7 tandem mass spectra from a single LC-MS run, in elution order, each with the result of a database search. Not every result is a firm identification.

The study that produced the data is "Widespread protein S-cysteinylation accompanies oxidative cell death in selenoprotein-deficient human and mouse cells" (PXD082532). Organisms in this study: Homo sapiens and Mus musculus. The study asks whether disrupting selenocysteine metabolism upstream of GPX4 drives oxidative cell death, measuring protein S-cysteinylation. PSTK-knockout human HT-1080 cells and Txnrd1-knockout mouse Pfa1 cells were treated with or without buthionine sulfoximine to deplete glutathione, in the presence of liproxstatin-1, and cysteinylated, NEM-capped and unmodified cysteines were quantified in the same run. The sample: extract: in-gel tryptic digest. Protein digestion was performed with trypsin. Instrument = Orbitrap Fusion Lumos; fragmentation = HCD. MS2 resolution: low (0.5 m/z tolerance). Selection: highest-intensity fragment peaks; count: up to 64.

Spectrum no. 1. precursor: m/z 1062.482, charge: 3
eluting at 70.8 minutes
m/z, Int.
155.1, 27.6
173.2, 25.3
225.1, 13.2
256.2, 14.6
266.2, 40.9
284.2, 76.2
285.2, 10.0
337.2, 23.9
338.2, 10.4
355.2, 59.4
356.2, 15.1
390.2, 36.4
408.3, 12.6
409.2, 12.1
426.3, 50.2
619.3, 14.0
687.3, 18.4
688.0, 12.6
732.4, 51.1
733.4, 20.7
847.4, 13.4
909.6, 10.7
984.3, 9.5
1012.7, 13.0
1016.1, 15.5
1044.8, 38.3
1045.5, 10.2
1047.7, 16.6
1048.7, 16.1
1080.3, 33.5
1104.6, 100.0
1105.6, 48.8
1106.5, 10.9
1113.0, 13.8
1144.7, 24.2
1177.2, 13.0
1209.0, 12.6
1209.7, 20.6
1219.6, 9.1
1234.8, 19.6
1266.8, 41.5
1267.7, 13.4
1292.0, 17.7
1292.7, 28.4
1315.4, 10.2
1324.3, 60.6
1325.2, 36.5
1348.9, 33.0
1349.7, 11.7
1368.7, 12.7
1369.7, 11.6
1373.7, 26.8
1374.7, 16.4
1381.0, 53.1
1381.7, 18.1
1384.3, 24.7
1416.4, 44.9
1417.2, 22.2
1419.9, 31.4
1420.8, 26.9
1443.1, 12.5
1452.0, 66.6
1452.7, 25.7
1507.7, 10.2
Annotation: none
Putative peptide: not identified

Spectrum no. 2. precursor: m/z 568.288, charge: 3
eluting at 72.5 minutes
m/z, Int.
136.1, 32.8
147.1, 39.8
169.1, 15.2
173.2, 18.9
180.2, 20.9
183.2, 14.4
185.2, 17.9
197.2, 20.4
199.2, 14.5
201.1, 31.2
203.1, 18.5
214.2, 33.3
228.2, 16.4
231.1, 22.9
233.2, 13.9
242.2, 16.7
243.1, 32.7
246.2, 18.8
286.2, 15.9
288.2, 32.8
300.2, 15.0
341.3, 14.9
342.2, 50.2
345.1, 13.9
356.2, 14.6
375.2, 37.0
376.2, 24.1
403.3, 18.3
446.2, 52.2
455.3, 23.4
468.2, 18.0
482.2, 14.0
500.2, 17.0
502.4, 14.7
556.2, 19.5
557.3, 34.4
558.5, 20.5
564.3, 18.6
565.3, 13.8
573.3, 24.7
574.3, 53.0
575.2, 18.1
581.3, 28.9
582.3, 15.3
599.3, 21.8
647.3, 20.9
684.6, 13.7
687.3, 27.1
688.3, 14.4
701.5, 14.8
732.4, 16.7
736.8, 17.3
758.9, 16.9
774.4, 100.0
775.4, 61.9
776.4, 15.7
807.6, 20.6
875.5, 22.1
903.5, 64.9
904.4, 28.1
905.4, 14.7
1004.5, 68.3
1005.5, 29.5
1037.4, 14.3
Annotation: 147.1 [y1+], 214.2 [b2+], 342.2 [b3+], 375.2 [y2+], 446.2 [y3+], 455.3 [b4+], 556.2 [y4-H2O+], 557.3 [y4-NH3+], 574.3 [y4+], 575.2 [y4+ isotope], 581.3 [b6-H2O+], 599.3 [b6+], 687.3 [y5+], 688.3 [y5+ isotope], 774.4 [y6+], 775.4 [y6+ isotope], 903.5 [y7+], 904.4 [y7+ isotope], 1004.5 [y8+], 1005.5 [y8+ isotope]
Putative peptide: VNQIGSVTESLQAC(nem)K at M+1
Assignment confidence: likely, 70%
Other contenders: VNQIGSVTESIQAC(nem)K at M+1 (long shot, 30%)
Mass alone cannot separate the I and L versions.

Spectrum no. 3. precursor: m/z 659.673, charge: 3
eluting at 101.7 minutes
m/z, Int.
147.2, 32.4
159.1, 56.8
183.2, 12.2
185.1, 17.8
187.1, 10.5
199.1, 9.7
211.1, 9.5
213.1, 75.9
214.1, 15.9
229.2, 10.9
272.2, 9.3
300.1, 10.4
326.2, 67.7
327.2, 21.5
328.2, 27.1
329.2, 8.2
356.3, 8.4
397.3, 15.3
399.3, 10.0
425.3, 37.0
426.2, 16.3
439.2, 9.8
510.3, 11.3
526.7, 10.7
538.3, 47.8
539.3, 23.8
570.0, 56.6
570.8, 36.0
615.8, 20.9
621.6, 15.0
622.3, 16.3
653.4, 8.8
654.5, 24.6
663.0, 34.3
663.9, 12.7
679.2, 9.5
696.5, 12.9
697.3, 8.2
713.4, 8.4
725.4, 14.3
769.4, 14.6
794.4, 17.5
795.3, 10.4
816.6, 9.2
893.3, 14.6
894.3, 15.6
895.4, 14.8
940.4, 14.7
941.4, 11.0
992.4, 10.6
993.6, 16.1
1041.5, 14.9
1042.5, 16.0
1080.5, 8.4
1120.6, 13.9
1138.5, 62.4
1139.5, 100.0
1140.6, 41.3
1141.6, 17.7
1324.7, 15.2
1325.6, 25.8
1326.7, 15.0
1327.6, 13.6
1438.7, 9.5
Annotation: 147.2 [y1+], 159.1 [Imm-W], 183.2 [a2+], 211.1 [b2+], 229.2 [y2-NH3+], 326.2 [b3+], 328.2 [y3-NH3+], 439.2 [b4+], 538.3 [b5+], 570.0 [y9++], 621.6 [y15+++], 653.4 [precursor-H2O+++], 663.0 [y10++], 940.4 [y7+], 941.4 [y7+ isotope], 1041.5 [y8+], 1138.5 [y9+], 1324.7 [y10+]
Putative peptide: IPDIVLWPTC(nem)HDDVVK at M+2
Assignment confidence: near certain, 99%
Elemental formula: C91H139N21O26S
Backbone bonds with an ion: 10 of 15

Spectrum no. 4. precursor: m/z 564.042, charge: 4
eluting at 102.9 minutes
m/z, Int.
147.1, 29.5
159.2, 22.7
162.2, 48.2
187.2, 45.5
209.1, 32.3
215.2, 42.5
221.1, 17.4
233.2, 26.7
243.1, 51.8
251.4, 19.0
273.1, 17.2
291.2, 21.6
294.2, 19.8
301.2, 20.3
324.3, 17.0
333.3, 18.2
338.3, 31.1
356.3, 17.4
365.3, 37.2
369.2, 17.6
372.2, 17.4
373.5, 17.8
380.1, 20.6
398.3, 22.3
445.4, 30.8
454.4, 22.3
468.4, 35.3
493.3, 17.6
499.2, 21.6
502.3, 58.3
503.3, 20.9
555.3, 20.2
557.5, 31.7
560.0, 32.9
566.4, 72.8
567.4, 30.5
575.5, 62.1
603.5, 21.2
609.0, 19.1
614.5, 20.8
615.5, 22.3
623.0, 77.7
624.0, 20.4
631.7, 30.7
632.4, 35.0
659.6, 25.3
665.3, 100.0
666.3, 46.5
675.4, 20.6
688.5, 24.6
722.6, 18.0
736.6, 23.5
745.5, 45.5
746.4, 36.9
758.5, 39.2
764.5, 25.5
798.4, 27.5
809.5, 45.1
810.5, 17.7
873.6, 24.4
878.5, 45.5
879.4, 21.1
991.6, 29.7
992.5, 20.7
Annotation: 147.1 [y1+], 162.2 [a1+], 233.2 [a2+], 294.2 [y2+], 333.3 [y5++ or b6-H2O++], 365.3 [y3+], 369.2 [y9+++], 398.3 [b3+], 468.4 [b8++], 493.3 [b4-H2O+], 502.3 [y4+], 503.3 [y4+ isotope], 560.0 [precursor-H2O++++], 575.5 [b10++], 603.5 [y10++], 631.7 [b11++], 665.3 [y5+], 666.3 [y5+ isotope], 688.5 [b12++], 736.6 [b13-H2O++], 745.5 [b13++], 764.5 [y6+], 798.4 [b7+], 878.5 [y7+], 879.4 [y7+ isotope], 991.6 [y8+], 992.5 [y8+ isotope]
Putative peptide: (ac)-FAHIDGDHLTLLNVYHAFK
Assignment confidence: toss-up, 40%

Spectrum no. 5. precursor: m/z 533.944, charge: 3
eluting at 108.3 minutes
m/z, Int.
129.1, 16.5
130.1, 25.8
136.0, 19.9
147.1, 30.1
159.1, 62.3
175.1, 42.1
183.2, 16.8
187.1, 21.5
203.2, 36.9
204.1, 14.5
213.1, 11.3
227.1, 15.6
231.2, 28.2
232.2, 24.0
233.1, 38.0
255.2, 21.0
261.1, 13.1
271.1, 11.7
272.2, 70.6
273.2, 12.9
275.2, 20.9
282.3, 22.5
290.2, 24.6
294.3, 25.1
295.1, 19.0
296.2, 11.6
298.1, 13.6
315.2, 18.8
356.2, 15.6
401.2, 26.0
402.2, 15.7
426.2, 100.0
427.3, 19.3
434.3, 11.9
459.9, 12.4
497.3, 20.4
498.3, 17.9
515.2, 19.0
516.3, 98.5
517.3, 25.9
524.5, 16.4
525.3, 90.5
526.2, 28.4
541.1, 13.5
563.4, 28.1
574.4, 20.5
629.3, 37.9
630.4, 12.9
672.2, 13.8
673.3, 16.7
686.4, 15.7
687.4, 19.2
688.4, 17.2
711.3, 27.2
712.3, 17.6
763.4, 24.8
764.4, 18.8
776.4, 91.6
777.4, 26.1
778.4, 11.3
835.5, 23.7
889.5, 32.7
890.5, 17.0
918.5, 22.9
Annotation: 159.1 [Imm-W], 175.1 [y1+], 183.2 [b2+], 255.2 [y2-NH3+], 272.2 [y2+], 298.1 [b3+], 315.2 [y5++], 356.2 [b6++], 401.2 [y3+], 426.2 [b4+], 427.3 [b4+ isotope], 497.3 [a5+], 516.3 [y4+], 517.3 [y4+ isotope], 525.3 [b5+], 526.2 [b5+ isotope], 629.3 [y5+], 630.4 [y5+ isotope], 711.3 [b6+], 776.4 [y6+], 777.4 [y6+ isotope], 889.5 [y7+], 890.5 [y7+ isotope]
Putative peptide: (+26)-VGDQVWLFIDEPR
Assignment confidence: very likely, 90%
Backbone bonds with an ion: 11 of 12

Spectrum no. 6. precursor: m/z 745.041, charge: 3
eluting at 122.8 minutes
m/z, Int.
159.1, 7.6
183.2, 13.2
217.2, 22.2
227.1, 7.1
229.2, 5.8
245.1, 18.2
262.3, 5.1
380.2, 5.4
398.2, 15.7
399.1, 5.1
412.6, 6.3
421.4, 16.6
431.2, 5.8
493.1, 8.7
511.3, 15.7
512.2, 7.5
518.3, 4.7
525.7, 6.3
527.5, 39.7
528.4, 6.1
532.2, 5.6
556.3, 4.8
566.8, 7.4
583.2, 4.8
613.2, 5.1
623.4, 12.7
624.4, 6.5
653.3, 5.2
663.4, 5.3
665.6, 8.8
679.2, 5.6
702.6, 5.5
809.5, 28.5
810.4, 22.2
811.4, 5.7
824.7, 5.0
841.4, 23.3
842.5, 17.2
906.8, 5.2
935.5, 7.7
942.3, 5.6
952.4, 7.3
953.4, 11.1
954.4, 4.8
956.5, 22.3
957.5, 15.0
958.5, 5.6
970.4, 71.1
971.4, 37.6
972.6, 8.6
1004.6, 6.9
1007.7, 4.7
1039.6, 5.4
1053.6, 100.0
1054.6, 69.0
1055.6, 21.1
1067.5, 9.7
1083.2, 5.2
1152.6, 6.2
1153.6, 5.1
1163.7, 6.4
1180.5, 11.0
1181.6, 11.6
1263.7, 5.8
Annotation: 159.1 [Imm-W], 245.1 [y2-NH3+], 262.3 [y2+], 380.2 [b3-H2O+], 398.2 [b3+], 399.1 [b3+ isotope], 421.4 [b7++], 511.3 [b4+], 527.5 [y8++], 623.4 [y5+], 624.4 [y5+ isotope], 809.5 [y6+], 841.4 [b7+], 952.4 [b8-H2O+], 953.4 [b8-NH3+], 954.4 [b8-NH3+ isotope], 956.5 [y7+], 957.5 [y7+ isotope], 970.4 [b8+], 971.4 [b8+ isotope], 1053.6 [y8+], 1054.6 [y8+ isotope], 1067.5 [b9+], 1180.5 [b10+], 1263.7 [y10+]
Putative peptide: (ac)-AFHITNDEPIPFWTFLSR
Assignment confidence: likely, 65%

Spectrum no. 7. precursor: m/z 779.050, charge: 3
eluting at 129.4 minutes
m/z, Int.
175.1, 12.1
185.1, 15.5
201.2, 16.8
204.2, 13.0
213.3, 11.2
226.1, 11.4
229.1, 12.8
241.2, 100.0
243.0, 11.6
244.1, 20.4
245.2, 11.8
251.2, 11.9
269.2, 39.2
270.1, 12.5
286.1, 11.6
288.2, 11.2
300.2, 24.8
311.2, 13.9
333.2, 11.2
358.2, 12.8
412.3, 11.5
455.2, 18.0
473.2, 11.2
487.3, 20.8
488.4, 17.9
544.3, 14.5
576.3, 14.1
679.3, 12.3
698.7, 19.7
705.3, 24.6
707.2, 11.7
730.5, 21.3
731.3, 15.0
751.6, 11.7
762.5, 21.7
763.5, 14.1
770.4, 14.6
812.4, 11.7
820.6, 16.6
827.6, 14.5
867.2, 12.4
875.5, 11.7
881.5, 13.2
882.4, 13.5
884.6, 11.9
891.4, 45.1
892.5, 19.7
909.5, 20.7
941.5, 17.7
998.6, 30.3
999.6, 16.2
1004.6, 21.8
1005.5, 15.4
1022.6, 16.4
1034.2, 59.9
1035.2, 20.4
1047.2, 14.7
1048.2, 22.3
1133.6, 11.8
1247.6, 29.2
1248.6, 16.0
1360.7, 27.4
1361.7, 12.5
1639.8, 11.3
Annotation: 204.2 [y2+], 241.2 [a2+], 251.2 [b2-H2O+], 269.2 [b2+], 333.2 [y3+], 455.2 [b4+], 576.3 [y5+], 679.3 [b6-H2O+], 705.3 [y6+], 762.5 [y12++], 812.4 [b7+], 875.5 [y14-H2O++], 884.6 [y14++], 891.4 [y7+], 892.5 [y7+ isotope], 998.6 [y16++], 1004.6 [y8+], 1005.5 [y8+ isotope], 1034.2 [y17++], 1133.6 [y9+], 1247.6 [y10+], 1248.6 [y10+ isotope], 1360.7 [y11+], 1361.7 [y11+ isotope]
Putative peptide: (ac)-ILADLEDYLNELWEDKEGK
Assignment confidence: likely, 75%